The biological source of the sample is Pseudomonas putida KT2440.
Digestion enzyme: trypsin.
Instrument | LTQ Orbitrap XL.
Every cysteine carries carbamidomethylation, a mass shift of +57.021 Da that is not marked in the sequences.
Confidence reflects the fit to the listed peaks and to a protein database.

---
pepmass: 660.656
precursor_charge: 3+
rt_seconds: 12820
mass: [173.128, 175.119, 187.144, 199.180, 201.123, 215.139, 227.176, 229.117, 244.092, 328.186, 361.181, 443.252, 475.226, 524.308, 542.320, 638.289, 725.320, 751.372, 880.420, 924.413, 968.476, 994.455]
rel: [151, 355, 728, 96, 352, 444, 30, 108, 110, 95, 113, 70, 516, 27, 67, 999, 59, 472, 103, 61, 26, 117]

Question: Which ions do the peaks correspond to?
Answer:
y1+: 175.119
y3+: 361.181
y4+: 475.226
y5+: 638.289
y6+: 751.372
y7+: 880.420
y8+: 994.455
b2+: 215.139
b4+: 443.252
b5+: 542.320
b5-H2O+: 524.308
b9-H2O+: 968.476
a2+: 187.144
internal LL-CO: 199.180
internal LD-CO: 201.123
internal LL: 227.176
internal LD: 229.117
internal EN: 244.092
internal LDV: 328.186

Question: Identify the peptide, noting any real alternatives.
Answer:
#1 TLLDVLDSENELYNADR - near certain

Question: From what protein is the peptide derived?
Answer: Agglutination protein (tolC, Q88EE6), residues 385 to 401.